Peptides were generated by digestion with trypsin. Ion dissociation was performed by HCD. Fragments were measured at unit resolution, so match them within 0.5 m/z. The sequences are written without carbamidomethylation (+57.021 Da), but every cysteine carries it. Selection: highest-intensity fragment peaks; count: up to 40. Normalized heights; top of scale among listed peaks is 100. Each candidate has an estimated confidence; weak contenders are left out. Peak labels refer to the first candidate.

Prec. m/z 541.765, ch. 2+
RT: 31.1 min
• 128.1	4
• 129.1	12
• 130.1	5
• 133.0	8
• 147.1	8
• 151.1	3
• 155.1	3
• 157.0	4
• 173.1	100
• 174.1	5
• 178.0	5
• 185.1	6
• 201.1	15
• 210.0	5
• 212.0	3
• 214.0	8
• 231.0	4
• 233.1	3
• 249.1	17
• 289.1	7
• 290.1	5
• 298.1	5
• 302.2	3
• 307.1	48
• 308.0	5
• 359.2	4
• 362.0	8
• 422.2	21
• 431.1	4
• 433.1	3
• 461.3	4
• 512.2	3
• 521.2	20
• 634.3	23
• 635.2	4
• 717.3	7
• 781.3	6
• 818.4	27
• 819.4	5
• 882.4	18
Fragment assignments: y1 +K 147.1, y2 +C 307.1, y3 +D 422.2, y4 +V 521.2, y5 +I 634.3, y6 +M[Oxidation] 781.3, y7 +T 882.4, b2 +TV 201.1, b3 +T 302.2, y1-H2O 129.1, y2-H2O 289.1, b4-H2O 431.1, a2 173.1, y5 iso1 635.2
Hits:
1. TVTM[Oxidation]IVDCK [0.99]
Calculated mass: 1081.5148 Da; Bond coverage: 7 of 8; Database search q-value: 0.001; Observed mass: 1081.515 Da; Order taken from the database: T1-V2